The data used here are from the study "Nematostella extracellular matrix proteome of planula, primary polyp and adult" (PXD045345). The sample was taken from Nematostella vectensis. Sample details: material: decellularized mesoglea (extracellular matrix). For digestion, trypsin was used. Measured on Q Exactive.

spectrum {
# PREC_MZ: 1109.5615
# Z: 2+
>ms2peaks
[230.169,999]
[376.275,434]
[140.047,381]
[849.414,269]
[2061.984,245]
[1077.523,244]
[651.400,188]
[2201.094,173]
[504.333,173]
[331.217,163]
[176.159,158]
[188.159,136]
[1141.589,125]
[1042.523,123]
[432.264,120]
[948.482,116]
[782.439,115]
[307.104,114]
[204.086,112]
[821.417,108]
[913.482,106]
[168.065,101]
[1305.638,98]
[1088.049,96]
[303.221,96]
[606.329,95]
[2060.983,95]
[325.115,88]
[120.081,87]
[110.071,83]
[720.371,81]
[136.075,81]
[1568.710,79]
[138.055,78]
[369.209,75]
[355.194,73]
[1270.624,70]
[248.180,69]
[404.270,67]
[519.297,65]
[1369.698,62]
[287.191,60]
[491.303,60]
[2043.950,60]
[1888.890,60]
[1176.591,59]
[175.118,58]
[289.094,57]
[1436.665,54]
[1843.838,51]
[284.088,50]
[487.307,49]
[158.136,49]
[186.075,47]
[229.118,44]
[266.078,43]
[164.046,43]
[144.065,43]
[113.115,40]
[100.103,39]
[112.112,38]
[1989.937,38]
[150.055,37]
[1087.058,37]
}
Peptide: (tmt)-TTSSNEVEVEMMFQK(tmt), very high, 99%
Monoisotopic mass: 2217.1063 Da
Precursor mass error: +1.0 ppm
Intensity explained: 58%
Backbone bonds with an ion: 14 of 14
Protein match: Serpin domain-containing protein (NEMVEDRAFT_v1g122048, A7SKW7)
Protein positions: 180-194
Protein's organism: Nematostella vectensis
Annotation:
376.275 → y1
504.333 → y2
651.400 → y3
782.439 → y4
913.482 → y5
1042.523 → y6
1141.589 → y7
1270.624 → y8
1369.698 → y9
331.217 → b1
432.264 → b2
519.297 → b3
606.329 → b4
720.371 → b5
849.414 → b6
948.482 → b7
1077.523 → b8
1176.591 → b9
1305.638 → b10
1436.665 → b11
487.307 → y2-NH3
303.221 → a1
404.270 → a2
491.303 → a3
821.417 → a6
229.118 → int. EV
120.081 → immonium F
230.169 → intact tag